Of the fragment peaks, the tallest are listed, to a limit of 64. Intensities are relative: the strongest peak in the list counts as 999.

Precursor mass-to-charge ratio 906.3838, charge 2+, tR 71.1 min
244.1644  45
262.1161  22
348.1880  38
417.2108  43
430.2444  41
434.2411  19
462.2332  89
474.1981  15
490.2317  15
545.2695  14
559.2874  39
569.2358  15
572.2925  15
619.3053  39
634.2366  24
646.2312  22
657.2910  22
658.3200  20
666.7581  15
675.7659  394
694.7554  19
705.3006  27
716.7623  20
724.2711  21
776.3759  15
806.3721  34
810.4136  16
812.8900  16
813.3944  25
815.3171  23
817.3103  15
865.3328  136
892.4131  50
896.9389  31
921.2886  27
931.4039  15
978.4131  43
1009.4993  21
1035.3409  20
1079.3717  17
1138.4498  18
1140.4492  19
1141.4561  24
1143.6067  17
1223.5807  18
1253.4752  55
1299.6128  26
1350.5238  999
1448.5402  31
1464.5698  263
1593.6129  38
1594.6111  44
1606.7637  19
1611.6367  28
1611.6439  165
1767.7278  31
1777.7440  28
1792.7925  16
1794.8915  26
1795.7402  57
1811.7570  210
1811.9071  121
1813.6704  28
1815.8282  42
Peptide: TVFNPDC[Carbamidomethyl]LC[Carbamidomethyl]C[Carbamidomethyl]DWPK
Conf.: very strong
Measured neutral mass: 1810.753 Da; Residues whose order the peaks leave open: T1-V2, P13-K14
Peak annotations:
244.1644	y_2
262.1161	int(FN)
348.1880	b_3
430.2444	y_3
434.2411	a_4
462.2332	b_4
474.1981	int(FNPD)
545.2695	y_4
559.2874	b_5
646.2312	int(PDC[Carbamidomethyl]LC[Carbamidomethyl])
657.2910	b_6-NH3
666.7581	y_10-H2O 2+
675.7659	y_10 2+
705.3006	y_5
724.2711	y_11-NH3 2+
817.3103	b_7-NH3
865.3328	y_6
978.4131	y_7
1138.4498	y_8
1253.4752	y_9
1350.5238	y_10
1464.5698	y_11
1593.6129	y_12-H2O
1594.6111	y_12-NH3
1611.6367	y_12
1811.7570	p

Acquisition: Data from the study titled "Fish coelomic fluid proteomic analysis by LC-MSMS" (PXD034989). Peptides were generated by digestion with trypsin. The spectra were recorded on timsTOF Pro.